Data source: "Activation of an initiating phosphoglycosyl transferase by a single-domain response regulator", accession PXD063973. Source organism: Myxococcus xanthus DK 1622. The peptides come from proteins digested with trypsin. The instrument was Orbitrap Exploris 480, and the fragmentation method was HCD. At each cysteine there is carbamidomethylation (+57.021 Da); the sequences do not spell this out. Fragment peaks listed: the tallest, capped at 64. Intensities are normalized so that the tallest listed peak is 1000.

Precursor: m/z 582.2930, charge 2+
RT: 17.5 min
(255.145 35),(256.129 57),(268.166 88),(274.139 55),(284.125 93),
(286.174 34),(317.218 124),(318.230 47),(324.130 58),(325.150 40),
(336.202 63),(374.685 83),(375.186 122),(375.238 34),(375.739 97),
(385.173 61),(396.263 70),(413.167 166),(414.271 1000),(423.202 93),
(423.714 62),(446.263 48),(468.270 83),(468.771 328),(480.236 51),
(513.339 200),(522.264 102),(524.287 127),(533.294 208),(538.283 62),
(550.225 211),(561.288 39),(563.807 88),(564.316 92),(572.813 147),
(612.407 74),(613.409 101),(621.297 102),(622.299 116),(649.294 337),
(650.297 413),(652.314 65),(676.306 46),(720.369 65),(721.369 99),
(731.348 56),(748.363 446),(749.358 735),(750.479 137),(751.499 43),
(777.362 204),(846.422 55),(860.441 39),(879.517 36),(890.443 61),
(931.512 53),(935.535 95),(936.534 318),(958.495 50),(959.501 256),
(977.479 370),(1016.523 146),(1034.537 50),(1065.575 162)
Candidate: SVSLTDDGIEK, probability 90%
PTMs: none | Elemental formula: C48H82N12O21 | Monoisotopic mass: 1162.5717 Da | Share of listed intensity explained: 10% | Bonds covered: 5 of 10 | Taxon: Myxococcus xanthus | Precursor neutral mass: 1162.571 Da | Order not fixed by the main ion series: S1-V2, T5-D6, G8-K11
Peaks accounted for: 256.13 [b3-H2O]; 274.14 [b3]; 446.26 [y4]; 480.24 [y9-H2O++]; 561.29 [y5]; 777.36 [y7]; 890.44 [y8]; 977.48 [y9]